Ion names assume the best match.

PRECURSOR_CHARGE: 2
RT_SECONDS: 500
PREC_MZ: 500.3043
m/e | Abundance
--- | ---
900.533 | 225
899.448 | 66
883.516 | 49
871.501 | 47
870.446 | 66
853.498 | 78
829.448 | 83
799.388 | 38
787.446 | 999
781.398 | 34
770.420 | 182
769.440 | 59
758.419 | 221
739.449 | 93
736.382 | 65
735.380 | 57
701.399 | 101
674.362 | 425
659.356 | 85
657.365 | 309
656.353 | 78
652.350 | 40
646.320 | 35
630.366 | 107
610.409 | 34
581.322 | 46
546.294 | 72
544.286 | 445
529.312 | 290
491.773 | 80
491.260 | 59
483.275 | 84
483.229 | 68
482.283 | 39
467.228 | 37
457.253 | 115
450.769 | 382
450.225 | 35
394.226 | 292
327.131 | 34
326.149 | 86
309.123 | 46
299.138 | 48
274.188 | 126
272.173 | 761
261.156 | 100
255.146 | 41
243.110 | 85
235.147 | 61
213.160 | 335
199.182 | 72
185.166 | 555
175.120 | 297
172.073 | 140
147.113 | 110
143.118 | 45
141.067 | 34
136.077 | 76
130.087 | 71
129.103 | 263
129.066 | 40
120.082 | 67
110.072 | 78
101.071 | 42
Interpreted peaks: 101.071 imm. Q, 129.103 y1-18, 130.087 y1-17, 147.113 y1, 185.166 a2, 213.160 b2, 261.156 y2, 394.226 y6^2+, 450.769 y7^2+, 610.409 b5, 656.353 y5-18, 674.362 y5, 739.449 b6, 769.440 y6-18, 770.420 y6-17, 787.446 y6, 853.498 b7, 900.533 y7
What it could be:
1. VLIQRENK | 0.99
Elemental formula: C43H78N14O13
Theoretical neutral mass: 998.5873 Da
Bonds covered: 6 of 7
Order not shown by the fragments: Q4-R5

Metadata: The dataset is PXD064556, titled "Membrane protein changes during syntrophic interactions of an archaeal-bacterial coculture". Species listed for the study: Nitratidesulfovibrio vulgaris str. Hildenborough and Methanococcus maripaludis S2. The sample was digested using trypsin. Mass spectrometer: Orbitrap Exploris 480. Fragmentation method: HCD.